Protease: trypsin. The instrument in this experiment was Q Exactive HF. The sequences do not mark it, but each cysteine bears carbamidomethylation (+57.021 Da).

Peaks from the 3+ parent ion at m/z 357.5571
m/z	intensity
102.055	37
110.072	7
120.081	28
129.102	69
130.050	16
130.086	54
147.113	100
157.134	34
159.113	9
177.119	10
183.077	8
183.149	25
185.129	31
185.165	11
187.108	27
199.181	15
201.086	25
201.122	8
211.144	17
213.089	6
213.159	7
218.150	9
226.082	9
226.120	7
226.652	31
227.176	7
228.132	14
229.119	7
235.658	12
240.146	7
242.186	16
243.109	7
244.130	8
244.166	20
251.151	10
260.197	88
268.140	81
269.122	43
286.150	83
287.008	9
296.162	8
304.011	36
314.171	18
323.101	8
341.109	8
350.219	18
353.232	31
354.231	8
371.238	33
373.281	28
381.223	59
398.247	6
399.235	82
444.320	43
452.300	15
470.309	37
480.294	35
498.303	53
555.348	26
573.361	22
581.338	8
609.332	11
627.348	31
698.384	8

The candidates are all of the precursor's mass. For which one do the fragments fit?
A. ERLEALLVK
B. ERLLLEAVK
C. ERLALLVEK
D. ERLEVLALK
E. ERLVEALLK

Option E: ERLVEALLK. How many b and y ions match? 3 for A, 4 for B, 3 for C, 7 for D and 10 for E.

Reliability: confident, 99%
Annotated peaks: 147.113 = y1 +K; 260.197 = y2 +L; 373.281 = y3 +L; 444.320 = y4 +A; 573.361 = y5 +E; 286.150 = b2 +ER; 399.235 = b3 +L; 498.303 = b4 +V; 627.348 = b5 +E; 698.384 = b6 +A; 129.102 = y1-18; 130.086 = y1-17; 242.186 = y2-18; 555.348 = y5-18; 268.140 = b2-18; 269.122 = b2-17; 381.223 = b3-18; 480.294 = b4-18; 609.332 = b5-18; 102.055 = a1; 371.238 = a3; 470.309 = a4; 157.134 = internal AL-28; 183.077 = internal EA-18; 185.129 = internal AL; 185.165 = internal LV-28; 199.181 = internal LL-28; 201.086 = internal EA; 201.122 = internal VE-28; 213.159 = internal LV; 227.176 = internal LL; 229.119 = internal VE; 296.162 = internal EAL-18; 314.171 = internal EAL